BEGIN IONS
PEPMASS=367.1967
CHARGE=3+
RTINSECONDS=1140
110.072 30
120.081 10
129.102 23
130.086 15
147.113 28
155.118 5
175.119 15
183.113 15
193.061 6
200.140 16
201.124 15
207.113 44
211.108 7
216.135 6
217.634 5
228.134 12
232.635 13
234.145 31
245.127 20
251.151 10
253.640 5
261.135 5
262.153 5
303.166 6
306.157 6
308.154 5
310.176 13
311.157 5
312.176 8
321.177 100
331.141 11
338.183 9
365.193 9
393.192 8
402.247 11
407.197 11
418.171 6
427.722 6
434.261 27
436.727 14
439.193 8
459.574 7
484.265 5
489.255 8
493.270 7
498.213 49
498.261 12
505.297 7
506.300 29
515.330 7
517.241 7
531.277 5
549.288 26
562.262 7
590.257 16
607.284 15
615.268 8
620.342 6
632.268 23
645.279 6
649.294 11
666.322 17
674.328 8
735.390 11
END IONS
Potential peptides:
1. NLHSVDISSK, high
Modifications: none | Elemental formula: C46H78N14O17 | Theoretical neutral mass: 1098.5669 Da | Protein match: Zinc finger protein 860 (ZNF860, A6NHJ4) | Location: 59-68 | Species: Homo sapiens | Observed mass: 1098.568 Da | Order taken from the database: S4-V5
Assignments: y_1 at 147.113, y_2 at 234.145, y_3 at 321.177, y_4 at 434.261, y_4^2 at 217.634, y_5 at 549.288, y_7 at 735.390, y_8^2 at 436.727, y_9^2 at 493.270, b_2 at 228.134, b_3 at 365.193, b_6 at 666.322, y_1-H2O at 129.102, y_1-NH3 at 130.086, y_2-H2O at 216.135, y_3-H2O at 303.166, y_5-H2O at 531.277, y_8-H2O^2 at 427.722, y_9-H2O^2 at 484.265, b_2-NH3 at 211.108, b_6-NH3 at 649.294, a_2 at 200.140, int(IS-H2O) at 183.113, int(IS) at 201.124, int(LH) at 251.151, int(LHS) at 338.183, int(HSVD) at 439.193, imm. H at 110.072

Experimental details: Taxonomy: Homo sapiens. Recorded for this sample: strain: U2OS; material: cells; method: Q Exactive HF; fraction: F2. Enzymatic digestion was performed using trypsin. Fragmentation technique: HCD.